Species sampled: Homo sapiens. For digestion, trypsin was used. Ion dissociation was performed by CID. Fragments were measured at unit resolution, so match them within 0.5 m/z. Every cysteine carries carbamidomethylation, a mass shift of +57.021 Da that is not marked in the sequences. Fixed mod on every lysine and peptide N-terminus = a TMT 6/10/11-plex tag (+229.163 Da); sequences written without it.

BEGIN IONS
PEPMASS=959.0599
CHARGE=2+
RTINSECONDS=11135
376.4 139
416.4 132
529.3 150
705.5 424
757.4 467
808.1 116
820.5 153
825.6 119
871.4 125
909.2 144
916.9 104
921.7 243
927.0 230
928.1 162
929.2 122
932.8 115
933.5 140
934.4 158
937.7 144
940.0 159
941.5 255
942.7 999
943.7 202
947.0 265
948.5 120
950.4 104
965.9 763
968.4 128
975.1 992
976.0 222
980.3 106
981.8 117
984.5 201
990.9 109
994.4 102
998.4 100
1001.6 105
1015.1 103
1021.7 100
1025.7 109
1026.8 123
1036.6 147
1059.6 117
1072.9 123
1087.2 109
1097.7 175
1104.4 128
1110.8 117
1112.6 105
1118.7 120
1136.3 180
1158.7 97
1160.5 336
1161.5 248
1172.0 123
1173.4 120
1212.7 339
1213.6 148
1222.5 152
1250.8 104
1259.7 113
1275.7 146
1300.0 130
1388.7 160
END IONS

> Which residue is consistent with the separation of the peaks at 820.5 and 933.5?
The separation is 113.0, consistent with leucine or isoleucine (L/I) at residue mass 113.1.

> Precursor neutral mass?
1916.105 Da, from (m/z − 1.00728) × 2.

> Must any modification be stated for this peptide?
None to report.

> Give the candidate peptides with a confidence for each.
WIIDNIIDSIEK
Estimated confidence: 0.99

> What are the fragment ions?
376.4 (y1+), 705.5 (y4+), 820.5 (y5+), 933.5 (y6+), 1160.5 (y8+), 1275.7 (y9+), 1388.7 (y10+), 416.4 (b1+), 529.3 (b2+), 757.4 (b4+), 871.4 (b5+), 984.5 (b6+), 1097.7 (b7+), 1212.7 (b8+), 1161.5 (y8+ isotope), 1213.6 (b8+ isotope)

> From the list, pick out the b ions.
b1, b2, b4, b5, b6, b7 and b8.

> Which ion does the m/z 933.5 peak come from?
That's y6+ at m/z 933.5, in other words the last 6 residues (IDSIEK), charge 1+.